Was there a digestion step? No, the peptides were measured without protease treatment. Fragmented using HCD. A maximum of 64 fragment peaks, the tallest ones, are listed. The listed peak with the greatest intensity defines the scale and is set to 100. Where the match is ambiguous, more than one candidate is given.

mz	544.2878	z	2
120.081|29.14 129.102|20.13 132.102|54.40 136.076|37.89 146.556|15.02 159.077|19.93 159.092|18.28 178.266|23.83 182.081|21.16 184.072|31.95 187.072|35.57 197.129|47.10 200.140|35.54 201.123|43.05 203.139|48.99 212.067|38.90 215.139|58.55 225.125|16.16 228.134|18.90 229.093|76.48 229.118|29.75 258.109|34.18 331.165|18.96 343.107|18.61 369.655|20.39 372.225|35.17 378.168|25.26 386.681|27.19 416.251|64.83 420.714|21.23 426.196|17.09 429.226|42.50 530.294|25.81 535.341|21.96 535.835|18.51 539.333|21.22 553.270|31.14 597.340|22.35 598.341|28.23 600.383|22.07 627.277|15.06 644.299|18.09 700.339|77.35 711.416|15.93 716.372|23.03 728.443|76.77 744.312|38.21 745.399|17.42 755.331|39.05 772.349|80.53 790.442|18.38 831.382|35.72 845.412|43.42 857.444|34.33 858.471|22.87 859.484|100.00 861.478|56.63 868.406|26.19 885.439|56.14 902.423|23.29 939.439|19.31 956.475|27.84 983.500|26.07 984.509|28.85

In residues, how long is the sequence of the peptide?
Residue count: 9.

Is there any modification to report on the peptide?
The answer is no.

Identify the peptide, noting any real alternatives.
1. NNMQRQLAL, 99%

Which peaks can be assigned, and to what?
132.10  y1
203.14  y2
212.07  b2-NH3
229.09  b2
343.11  b3-NH3
378.17  b6-NH3++
386.68  b6++
600.38  y5
644.30  b5
711.42  y6-NH3
728.44  y6
755.33  b6-NH3
772.35  b6
857.44  a7
859.48  y7
868.41  b7-NH3
885.44  b7
956.48  b8
Probably co-isolated: DAAMFYTNR (2+, m/z 544.75): b2 187.07, b3 258.11, y4 553.27, y5 700.34, y6 831.38, y7 902.42